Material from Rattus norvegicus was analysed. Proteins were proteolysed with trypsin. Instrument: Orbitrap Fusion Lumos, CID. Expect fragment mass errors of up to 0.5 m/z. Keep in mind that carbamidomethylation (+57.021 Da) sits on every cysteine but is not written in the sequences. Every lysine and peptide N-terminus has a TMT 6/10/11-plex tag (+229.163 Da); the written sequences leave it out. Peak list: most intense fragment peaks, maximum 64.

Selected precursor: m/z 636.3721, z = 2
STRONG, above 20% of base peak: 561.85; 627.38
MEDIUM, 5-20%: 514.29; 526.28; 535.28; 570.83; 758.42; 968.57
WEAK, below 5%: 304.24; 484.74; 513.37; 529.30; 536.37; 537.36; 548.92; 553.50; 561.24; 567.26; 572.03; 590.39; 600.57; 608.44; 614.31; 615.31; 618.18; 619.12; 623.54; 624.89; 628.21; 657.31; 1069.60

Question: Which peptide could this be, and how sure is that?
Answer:
* VAEQTPLTAL (confidence 0.99)

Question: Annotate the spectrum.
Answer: [(514.29, "y5"), (615.31, "y6"), (627.38, "precursor-H2O^2+"), (758.42, "b5"), (968.57, "b7"), (1069.60, "b8")]